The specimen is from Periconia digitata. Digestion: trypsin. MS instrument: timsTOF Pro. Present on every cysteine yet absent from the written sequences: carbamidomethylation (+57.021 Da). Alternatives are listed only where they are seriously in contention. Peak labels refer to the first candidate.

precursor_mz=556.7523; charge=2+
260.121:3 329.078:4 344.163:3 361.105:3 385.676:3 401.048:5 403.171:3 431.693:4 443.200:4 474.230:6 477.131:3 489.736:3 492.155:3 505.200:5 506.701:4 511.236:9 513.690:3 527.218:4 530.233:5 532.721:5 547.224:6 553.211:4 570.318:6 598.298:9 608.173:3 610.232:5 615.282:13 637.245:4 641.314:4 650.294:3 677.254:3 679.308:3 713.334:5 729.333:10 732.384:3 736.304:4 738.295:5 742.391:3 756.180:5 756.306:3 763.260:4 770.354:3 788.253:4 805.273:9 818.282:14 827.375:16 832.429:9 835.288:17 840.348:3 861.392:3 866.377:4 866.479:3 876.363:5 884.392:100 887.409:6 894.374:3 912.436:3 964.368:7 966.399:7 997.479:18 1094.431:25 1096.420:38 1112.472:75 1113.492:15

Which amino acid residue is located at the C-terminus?
Lysine, written K.

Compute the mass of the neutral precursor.
That works out to 1111.490 Da: (m/z − 1.00728) × 2.

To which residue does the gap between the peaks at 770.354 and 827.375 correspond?
Observed 57.021, residue mass 57.021, matched to glycine (G).

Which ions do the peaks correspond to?
| m/z | ion |
|---|---|
| 385.676 | y6++ |
| 598.298 | y4 |
| 713.334 | y5 |
| 770.354 | y6 |
| 827.375 | y7 |
| 866.377 | y8-H2O |
| 884.392 | y8 |
| 966.399 | b9 |
| 997.479 | y9 |

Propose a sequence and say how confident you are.
DLGGGDWHQK - 99%

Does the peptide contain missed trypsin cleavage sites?
Zero.

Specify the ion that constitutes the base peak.
m/z 884.392 corresponds to y8, i.e. the last 8 residues (GGGDWHQK), charge 1+.